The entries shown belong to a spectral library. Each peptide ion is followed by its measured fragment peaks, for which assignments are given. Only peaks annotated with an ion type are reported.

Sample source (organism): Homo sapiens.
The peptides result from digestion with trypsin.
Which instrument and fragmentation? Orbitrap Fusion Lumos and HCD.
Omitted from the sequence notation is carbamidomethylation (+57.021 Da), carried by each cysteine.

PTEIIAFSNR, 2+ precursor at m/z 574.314
[120.082, 10][immonium F] [171.114, 28][a2] [175.121, 11][y1] [181.099, 22][b2-H2O] [199.109, 24][b2]
[215.141, 7][EI-CO internal] [231.099, 9][TE internal] [243.136, 5][EI internal] [272.137, 4][y2-NH3] [310.142, 37][b3-H2O]
[328.153, 46][b3] [344.185, 6][TEI internal] [359.171, 4][y3-NH3] [376.197, 10][y3] [413.243, 14][a4]
[423.230, 5][b4-H2O] [441.238, 26][b4] [506.240, 4][y4-NH3] [523.266, 26][y4] [554.321, 4][b5]
[577.278, 5][y5-NH3] [594.305, 82][y5] [690.369, 5][y6-NH3] [707.390, 100][y6] [820.475, 59][y7]
[931.512, 5][y8-H2O] [949.519, 91][y8] [1032.559, 7][y9-H2O] [1050.568, 71][y9]
Confidence: almost certain